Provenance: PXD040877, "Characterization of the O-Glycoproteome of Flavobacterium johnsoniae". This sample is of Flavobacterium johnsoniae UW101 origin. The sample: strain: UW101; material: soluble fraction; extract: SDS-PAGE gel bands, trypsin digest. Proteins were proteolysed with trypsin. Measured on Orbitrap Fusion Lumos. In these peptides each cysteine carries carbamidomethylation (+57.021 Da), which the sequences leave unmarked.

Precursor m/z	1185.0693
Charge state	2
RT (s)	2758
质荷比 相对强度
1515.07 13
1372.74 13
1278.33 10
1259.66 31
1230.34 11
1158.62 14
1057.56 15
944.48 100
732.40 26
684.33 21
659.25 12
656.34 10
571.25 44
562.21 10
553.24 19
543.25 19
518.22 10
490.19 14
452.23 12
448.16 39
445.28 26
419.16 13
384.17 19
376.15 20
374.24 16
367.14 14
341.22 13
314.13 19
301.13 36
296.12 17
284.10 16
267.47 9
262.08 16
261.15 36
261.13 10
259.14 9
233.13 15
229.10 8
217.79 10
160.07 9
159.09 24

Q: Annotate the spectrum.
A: y2 +NK 261.15, y3 +I 374.24, y4 +A 445.28, y6 +TW 732.40, y8 +PD 944.48, y9 +L 1057.56, y10 +T 1158.62, y11 +T 1259.66, y12 +I 1372.74, b2 +WN 301.13, b3 +M[+15.9949] 448.16, b2-NH3 284.10, b3-CH4SO 384.17, b5-NH3 659.25, M[+15.9949]I-CO internal 233.13, M[+15.9949]I internal 261.13, NM[+15.9949] internal 262.08, PDT-H2O internal 296.12, PDT internal 314.13, M[+15.9949]ID internal 376.15, NM[+15.9949]ID internal 490.19, PDTWA internal 571.25, PDTWAI internal 684.33, Imm-W 159.09

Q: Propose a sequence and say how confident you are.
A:
#1 WNM[+15.9949]IDSSFITTLPDTWAINK, probability 99%

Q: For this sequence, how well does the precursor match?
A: m/z (calc) = 1185.0777; error = -7.1 ppm.

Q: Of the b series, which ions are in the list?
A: b2 and b3.